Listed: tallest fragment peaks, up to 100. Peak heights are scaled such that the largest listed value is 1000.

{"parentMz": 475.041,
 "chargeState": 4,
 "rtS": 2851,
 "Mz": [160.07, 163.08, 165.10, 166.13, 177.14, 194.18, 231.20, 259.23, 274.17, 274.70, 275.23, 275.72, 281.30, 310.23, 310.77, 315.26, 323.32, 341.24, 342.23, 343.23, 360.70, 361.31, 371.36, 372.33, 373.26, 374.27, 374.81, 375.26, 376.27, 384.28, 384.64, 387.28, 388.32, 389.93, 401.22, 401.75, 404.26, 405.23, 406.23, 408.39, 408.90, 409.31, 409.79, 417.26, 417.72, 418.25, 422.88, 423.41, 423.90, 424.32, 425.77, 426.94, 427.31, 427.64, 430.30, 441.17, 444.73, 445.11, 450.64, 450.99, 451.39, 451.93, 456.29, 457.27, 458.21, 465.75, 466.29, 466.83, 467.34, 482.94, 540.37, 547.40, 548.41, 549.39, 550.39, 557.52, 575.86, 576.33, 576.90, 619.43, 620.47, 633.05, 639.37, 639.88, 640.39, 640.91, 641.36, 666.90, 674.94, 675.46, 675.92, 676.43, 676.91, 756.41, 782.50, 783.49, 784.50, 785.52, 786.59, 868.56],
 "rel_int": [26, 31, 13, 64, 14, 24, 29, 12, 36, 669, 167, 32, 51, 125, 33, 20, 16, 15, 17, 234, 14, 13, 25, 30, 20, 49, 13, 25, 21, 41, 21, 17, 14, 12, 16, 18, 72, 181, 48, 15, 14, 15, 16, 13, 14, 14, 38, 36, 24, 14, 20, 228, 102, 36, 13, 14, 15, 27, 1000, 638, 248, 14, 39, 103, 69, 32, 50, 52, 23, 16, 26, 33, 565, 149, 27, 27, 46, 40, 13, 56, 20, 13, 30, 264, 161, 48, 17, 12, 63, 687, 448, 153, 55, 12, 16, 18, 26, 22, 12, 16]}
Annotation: {"675.46": "b7^2", "274.70": "y2^2", "548.41": "y2", "639.88": "b6^2", "549.39": "y2 13C", "310.23": "y3^2", "619.43": "y3", "374.27": "y4^2", "575.86": "b5^2", "540.37": "b4^2", "620.47": "y3 13C"}
Ranked matches:
1. [iTRAQ8plex]-K[iTRAQ8plex]LNDAQAPK[iTRAQ8plex] (high, 99%)
PTMs: an iTRAQ 8-plex tag on the N-terminus, an iTRAQ 8-plex tag on K1 and an iTRAQ 8-plex tag on K9
Monoisotopic mass: 1896.1561 Da
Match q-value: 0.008
Protein: Immunoglobulin G-binding protein A (spa, P38507)
Protein's organism: Staphylococcus aureus
Observed mass: 1896.135 Da
Residues whose order the peaks leave open: K1-D4, P8-K9

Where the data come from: Organism: Mus musculus. Conditions of this sample: strain: Ht22; material: cells; extract: PI3K p85 immunoprecipitate; mixed channels: astrocyte conditioned media x3, cell-free media x3, blocking-peptide negative control. The proteins underwent trypsin digestion. The peptide ions were fragmented by CID; the mass spectrometer was Orbitrap Fusion. MS2 resolution: low (0.5 m/z tolerance).